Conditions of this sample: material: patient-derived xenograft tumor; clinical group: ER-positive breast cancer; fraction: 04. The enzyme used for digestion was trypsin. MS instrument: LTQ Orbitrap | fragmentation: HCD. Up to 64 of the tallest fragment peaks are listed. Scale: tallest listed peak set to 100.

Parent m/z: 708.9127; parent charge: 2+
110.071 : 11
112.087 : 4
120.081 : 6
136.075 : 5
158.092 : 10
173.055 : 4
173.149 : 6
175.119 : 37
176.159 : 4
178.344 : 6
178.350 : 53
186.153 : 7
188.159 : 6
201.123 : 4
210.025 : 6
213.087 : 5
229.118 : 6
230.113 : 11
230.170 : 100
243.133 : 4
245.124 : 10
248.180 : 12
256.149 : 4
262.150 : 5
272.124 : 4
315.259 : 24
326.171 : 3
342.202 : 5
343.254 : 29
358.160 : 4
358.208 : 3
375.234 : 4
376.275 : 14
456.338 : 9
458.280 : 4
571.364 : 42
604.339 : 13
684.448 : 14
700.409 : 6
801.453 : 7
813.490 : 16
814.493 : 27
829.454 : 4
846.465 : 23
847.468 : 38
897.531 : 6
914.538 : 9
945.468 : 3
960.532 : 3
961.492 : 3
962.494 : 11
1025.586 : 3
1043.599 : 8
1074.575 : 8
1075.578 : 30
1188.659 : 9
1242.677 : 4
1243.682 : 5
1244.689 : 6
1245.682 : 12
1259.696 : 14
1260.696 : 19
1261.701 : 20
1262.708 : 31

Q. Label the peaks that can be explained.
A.
ion	m/z
y(1)	175.119
y(2)	262.150
y(3)	375.234
y(5)	604.339
y(7)	846.465
y(8)	961.492
y(9)	1074.575
b(1)	343.254
b(2)	456.338
b(3)	571.364
b(4)	684.448
b(5)	813.490
b(6)	914.538
y(1)-NH3	158.092
y(2)-NH3	245.124
y(3)-NH3	358.208
a(1)	315.259
internal LDL	342.202
internal DLE	358.160
immonium R-NH3	112.087
cleaved tag	230.170

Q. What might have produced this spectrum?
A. (tmt)-ILDLETQLSR
Posterior probability: 0.99
Other contenders: -

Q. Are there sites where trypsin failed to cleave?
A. No, none.

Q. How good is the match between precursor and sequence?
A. Theory gives m/z 708.9166; the error is then -5.5 ppm.